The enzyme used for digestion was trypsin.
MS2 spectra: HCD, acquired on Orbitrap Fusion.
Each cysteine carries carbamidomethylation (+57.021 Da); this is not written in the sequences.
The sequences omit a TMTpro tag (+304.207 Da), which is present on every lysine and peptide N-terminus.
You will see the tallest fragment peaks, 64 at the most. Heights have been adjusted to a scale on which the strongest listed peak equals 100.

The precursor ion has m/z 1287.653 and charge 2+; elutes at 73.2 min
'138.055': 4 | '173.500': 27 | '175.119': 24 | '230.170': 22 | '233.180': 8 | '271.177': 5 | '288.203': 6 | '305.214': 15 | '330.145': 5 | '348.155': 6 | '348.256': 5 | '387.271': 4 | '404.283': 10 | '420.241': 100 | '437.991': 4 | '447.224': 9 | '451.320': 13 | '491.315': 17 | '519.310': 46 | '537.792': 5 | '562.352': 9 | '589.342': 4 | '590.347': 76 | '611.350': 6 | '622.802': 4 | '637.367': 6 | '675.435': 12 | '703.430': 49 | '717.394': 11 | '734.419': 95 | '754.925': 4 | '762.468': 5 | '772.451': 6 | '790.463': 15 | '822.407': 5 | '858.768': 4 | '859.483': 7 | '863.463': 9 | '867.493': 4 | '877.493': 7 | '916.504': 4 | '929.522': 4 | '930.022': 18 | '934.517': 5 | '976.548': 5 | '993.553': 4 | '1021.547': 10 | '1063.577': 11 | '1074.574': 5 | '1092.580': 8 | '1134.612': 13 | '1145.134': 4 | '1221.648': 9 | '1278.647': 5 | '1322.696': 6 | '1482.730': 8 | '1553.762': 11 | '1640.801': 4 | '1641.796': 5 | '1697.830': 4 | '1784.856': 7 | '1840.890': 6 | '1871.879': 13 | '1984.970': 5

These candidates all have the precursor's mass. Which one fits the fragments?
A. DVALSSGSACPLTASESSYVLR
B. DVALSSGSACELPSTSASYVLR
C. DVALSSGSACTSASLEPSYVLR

Answer C: DVALSSGSACTSASLEPSYVLR. Matched b and y ions per candidate: 21 for A, 21 for B and 28 for C.

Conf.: 99%
Annotation: 175.119 (y1), 271.177 (y2-NH3), 288.203 (y2), 305.214 (tag ion), 330.145 (internal PSY-H2O), 348.155 (internal PSY), 387.271 (y3), 420.241 (b1), 447.224 (internal PSYV), 491.315 (a2), 519.310 (b2), 562.352 (a3), 590.347 (b3), 637.367 (y5), 675.435 (a4), 703.430 (b4), 717.394 (y6-NH3), 734.419 (y6), 762.468 (a5), 772.451 (b5-H2O), 790.463 (b5), 859.483 (b6-H2O), 863.463 (y7), 877.493 (b6), 916.504 (b7-H2O), 934.517 (b7), 976.548 (y8), 993.553 (a8), 1021.547 (b8), 1063.577 (y9), 1074.574 (b9-H2O), 1092.580 (b9), 1134.612 (y10), 1221.648 (y11), 1278.647 (parent-H2O^2), 1322.696 (y12), 1482.730 (y13), 1553.762 (y14), 1640.801 (y15), 1641.796 (y15 isotope), 1697.830 (y16), 1784.856 (y17), 1840.890 (b16), 1871.879 (y18), 1984.970 (y19)